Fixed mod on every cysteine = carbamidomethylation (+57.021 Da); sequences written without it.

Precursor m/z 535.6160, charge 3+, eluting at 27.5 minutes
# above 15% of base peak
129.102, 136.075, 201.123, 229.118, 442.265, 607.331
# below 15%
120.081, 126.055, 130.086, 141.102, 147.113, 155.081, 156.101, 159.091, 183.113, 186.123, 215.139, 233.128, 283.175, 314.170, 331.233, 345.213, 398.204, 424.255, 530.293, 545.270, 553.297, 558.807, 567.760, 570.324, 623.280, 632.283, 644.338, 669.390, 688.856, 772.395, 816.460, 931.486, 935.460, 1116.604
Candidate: DIYPGKDFVQPPTK (99%)
PTMs: none; Calculated monoisotopic mass: 1603.8246 Da; Precursor error: +1.0 ppm; Protein: Kininogen-1 (KNG1, P01042); Position in protein: 249-262; Species: Homo sapiens; Observed mass: 1603.826 Da
Peak assignments:
- 120.081: imm F
- 129.102: y1-H2O
- 130.086: y1-NH3
- 136.075: imm Y
- 147.113: y1
- 155.081: int PG
- 186.123: int GK
- 201.123: a2
- 229.118: b2
- 283.175: int PGK
- 345.213: y3
- 398.204: int PGKD
- 424.255: y4-H2O
- 442.265: y4
- 530.293: y9^2
- 545.270: int PGKDF
- 553.297: y5-NH3
- 558.807: y10^2
- 570.324: y5
- 607.331: y11^2
- 644.338: int PGKDFV
- 669.390: y6
- 816.460: y7
- 931.486: y8
- 1116.604: y10

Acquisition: The sample comes from Homo sapiens. Note that fragmentation was by HCD.